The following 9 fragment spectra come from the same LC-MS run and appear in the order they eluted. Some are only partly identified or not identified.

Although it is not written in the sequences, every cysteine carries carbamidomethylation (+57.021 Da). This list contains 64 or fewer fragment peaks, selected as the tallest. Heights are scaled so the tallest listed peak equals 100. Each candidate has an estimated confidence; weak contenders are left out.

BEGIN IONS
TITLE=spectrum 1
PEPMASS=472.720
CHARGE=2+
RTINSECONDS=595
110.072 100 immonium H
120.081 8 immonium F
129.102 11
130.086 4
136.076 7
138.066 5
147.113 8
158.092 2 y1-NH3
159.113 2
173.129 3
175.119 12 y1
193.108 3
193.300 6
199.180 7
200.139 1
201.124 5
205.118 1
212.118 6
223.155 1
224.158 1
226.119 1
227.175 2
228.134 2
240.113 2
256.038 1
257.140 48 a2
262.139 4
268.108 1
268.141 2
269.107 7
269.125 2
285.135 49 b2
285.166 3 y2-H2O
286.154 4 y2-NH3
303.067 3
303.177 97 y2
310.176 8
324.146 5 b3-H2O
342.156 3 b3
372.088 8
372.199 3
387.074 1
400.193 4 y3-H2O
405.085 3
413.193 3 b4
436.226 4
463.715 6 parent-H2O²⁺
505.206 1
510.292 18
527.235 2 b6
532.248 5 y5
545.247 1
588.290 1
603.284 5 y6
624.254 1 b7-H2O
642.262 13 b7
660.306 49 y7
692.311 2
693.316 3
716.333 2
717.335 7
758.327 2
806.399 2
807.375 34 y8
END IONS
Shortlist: {"HFGAGGN[+0.9840]QR": "almost certain"}
Mods: deamidation on N7

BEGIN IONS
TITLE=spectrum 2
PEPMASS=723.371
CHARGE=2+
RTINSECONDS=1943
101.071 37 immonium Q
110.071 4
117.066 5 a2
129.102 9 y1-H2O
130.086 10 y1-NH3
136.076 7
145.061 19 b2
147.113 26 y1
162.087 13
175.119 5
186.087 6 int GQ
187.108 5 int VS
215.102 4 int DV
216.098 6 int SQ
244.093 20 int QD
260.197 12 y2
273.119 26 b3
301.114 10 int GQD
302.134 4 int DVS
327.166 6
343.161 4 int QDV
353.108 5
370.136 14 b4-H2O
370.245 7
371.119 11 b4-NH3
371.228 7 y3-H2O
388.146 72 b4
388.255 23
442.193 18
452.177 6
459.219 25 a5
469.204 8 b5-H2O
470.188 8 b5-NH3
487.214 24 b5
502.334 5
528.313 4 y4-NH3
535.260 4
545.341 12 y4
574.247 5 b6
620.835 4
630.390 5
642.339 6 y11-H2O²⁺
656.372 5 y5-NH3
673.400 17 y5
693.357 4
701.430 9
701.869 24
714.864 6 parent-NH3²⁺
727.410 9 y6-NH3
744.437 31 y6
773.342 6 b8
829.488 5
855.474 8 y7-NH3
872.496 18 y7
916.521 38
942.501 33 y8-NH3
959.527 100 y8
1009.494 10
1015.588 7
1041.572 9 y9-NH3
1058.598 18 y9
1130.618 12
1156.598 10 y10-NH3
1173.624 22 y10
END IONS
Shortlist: {"SGQDVSQAQRQ[+0.9840]IK": "highly likely", "SGQDVSQAQR[+0.9840]QIK": "less likely"}
Localization is not certain.
Mods: deamidation on Q11

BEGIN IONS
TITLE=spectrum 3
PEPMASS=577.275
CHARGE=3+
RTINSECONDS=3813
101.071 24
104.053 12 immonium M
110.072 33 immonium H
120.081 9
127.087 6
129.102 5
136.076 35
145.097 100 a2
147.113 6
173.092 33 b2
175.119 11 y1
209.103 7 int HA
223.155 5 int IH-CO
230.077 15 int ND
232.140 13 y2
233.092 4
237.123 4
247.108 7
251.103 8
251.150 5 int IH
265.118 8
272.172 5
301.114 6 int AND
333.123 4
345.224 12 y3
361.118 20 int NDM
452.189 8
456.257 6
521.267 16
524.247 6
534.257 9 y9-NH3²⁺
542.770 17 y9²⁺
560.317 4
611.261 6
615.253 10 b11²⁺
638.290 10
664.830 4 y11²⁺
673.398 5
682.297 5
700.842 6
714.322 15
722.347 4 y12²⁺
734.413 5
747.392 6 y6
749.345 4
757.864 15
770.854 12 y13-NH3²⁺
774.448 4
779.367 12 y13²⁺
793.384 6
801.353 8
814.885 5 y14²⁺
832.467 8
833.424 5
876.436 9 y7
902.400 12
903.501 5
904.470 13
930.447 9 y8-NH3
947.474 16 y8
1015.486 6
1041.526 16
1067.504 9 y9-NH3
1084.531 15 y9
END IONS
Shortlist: {"TANDMIHAEN[+0.9840]MRLGR": "almost certain"}
Mods: deamidation on N10

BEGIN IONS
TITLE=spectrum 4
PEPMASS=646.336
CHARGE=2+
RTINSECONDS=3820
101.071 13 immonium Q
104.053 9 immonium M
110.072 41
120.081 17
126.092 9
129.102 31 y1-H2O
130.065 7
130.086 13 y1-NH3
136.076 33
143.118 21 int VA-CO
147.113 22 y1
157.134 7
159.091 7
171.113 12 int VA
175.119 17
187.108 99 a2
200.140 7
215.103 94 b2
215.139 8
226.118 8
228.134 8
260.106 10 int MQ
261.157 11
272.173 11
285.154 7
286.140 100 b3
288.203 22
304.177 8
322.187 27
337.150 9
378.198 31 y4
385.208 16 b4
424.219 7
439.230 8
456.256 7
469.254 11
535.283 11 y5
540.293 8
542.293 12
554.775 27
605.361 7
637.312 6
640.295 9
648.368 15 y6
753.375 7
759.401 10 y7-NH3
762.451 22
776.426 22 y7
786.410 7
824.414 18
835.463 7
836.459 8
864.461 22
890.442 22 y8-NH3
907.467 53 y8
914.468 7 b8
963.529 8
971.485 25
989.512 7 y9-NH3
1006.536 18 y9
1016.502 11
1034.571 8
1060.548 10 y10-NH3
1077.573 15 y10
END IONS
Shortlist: {"DVAVMQLR[+0.9840]SGSK": "about even", "DVAVMQ[+0.9840]LRSGSK": "about even"}
Localization is not certain.

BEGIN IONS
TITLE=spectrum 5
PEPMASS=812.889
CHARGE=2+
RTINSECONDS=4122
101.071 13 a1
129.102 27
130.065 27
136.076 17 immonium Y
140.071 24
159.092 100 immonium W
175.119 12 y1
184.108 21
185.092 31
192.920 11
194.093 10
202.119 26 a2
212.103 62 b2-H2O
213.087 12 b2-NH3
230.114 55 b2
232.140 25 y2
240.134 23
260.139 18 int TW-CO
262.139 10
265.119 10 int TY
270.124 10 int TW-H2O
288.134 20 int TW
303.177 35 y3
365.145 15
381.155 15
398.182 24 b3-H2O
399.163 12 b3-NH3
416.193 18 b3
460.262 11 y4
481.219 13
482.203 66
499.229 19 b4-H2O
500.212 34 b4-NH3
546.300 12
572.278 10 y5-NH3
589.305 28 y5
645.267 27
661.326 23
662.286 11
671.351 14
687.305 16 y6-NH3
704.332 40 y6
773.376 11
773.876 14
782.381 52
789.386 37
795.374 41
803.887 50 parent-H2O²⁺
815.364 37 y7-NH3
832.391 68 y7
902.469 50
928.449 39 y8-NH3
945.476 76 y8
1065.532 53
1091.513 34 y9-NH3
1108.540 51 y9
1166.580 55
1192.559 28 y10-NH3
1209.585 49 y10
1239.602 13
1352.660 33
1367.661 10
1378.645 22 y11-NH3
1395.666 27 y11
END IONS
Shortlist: {"QTWTYLQDER[+0.9840]AGR": "almost certain"}
Mods: citrullination on R10

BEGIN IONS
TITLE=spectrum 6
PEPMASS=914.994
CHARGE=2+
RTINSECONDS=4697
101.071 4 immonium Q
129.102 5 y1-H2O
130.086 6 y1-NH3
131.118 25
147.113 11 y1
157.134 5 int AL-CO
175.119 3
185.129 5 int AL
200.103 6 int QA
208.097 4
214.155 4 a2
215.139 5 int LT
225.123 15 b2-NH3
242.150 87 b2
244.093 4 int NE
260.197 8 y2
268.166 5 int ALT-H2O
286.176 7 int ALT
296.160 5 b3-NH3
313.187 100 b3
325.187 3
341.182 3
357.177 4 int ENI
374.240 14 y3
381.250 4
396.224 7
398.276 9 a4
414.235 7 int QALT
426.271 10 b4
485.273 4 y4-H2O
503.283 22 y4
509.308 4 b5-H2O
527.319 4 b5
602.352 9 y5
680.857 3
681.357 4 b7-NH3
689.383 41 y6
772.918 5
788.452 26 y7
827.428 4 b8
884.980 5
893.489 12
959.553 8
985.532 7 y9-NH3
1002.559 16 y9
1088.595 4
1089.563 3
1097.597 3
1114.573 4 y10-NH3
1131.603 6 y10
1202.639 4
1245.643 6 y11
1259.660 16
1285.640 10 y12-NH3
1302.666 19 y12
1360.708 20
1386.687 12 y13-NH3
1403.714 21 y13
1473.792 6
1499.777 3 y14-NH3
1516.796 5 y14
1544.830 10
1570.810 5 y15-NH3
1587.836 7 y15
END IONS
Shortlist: {"LQALTGNEGR[+0.9840]VSVENIK": "almost certain"}
Mods: citrullination on R10

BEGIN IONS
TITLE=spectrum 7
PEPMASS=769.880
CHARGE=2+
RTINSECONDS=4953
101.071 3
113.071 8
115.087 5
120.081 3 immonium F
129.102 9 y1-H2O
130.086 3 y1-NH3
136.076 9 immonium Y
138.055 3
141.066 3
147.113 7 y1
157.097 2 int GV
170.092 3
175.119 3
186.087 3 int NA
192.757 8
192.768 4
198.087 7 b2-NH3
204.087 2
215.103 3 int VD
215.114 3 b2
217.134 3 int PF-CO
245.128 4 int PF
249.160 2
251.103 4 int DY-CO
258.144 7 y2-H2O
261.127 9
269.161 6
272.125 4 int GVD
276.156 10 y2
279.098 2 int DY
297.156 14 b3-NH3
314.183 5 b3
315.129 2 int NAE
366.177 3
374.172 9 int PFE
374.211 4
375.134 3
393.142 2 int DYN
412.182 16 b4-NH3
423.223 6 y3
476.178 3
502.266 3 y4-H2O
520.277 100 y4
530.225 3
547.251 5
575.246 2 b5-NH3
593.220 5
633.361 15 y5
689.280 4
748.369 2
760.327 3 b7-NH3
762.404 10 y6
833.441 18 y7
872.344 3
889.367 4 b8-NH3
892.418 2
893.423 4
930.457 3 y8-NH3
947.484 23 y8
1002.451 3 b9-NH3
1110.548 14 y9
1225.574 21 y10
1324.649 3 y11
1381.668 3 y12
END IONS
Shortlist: {"R[+0.9840]GVDYNAEIPFEK": "almost certain"}
Mods: citrullination on R1

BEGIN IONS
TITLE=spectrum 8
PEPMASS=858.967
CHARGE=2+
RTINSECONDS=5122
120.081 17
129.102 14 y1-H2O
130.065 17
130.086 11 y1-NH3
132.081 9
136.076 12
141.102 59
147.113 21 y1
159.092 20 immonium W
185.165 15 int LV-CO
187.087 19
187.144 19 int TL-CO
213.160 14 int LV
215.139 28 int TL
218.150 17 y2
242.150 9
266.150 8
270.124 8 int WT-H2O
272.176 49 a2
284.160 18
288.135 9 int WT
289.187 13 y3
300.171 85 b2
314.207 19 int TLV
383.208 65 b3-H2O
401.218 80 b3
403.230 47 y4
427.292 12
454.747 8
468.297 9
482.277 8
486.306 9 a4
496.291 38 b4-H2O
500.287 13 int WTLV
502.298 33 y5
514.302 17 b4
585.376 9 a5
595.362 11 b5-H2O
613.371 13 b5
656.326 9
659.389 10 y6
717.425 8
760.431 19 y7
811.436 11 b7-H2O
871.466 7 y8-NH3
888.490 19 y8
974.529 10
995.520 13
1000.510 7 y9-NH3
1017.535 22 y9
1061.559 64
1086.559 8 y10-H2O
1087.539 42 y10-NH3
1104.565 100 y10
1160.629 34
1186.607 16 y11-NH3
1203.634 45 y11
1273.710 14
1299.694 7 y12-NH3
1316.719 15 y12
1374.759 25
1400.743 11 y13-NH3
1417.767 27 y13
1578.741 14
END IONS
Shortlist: {"LWTLVSEQTR[+0.9840]VNAAK": "highly likely", "LWTLVSEQTRVN[+0.9840]AAK": "less likely"}
Localization is not certain.
Mods: citrullination on R10

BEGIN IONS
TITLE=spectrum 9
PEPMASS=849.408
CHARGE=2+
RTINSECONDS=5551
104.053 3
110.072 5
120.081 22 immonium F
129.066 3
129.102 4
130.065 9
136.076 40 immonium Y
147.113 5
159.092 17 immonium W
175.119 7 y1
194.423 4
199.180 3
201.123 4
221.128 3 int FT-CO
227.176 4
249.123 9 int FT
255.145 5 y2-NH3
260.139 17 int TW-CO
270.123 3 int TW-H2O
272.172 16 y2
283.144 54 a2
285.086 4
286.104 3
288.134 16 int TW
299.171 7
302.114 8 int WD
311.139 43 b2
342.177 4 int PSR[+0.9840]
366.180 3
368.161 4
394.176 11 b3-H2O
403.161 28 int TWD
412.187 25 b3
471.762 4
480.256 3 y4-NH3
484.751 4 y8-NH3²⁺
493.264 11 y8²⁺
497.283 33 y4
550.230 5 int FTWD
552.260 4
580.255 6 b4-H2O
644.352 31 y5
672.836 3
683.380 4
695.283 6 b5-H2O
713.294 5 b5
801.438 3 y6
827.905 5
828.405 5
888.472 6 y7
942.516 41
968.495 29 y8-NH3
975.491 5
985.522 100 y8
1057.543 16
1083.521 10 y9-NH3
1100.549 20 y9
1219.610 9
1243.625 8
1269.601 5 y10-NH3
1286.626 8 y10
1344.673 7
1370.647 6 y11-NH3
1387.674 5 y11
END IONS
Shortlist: {"YFTWDPSR[+0.9840]FPQPR": "almost certain"}
Mods: citrullination on R8

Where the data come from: The sample was taken from Homo sapiens. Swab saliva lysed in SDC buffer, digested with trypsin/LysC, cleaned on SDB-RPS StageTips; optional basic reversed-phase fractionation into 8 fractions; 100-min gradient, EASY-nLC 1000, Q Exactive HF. Sample conditions: material: saliva; clinical group: healthy; fraction: 2. Peptides were generated by digestion with trypsin. The technique used to fragment the peptides was HCD.